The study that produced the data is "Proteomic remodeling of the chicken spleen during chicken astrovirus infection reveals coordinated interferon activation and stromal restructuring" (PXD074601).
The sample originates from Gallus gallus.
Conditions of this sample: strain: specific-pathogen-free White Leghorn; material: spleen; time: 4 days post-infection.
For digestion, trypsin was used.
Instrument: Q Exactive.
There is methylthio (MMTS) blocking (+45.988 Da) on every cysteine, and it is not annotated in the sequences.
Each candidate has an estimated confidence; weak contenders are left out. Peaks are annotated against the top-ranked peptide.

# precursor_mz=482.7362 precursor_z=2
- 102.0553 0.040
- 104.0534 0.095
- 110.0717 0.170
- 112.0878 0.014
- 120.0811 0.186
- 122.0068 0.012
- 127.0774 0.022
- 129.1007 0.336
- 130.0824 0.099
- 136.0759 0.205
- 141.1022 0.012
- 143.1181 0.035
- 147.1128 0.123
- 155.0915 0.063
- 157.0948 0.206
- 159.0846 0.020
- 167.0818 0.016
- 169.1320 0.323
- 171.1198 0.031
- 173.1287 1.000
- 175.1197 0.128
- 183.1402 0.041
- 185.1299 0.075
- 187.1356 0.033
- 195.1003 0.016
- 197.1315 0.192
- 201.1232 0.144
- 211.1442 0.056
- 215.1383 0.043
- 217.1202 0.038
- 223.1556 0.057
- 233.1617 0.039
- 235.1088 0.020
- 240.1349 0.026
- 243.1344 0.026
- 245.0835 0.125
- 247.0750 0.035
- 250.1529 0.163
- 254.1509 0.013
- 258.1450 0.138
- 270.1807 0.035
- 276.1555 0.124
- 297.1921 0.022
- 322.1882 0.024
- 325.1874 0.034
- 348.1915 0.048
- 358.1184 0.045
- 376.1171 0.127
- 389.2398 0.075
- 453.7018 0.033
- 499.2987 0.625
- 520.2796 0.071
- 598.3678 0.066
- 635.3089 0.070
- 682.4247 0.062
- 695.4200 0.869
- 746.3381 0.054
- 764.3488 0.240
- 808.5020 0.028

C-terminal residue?
It is lysine (K).

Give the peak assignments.
147.1128: y1
276.1555: y2
389.2398: y3
520.2796: y4
635.3089: y5
764.3488: y6
201.1232: b2
129.1007: y1-H2O
258.1450: y2-H2O
746.3381: y6-H2O
173.1287: a2
376.1171: int. EDM
102.0553: Imm-E
104.0534: Imm-M

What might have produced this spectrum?
1. SLEDMIEK, 0.98

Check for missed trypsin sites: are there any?
Missed sites: 0.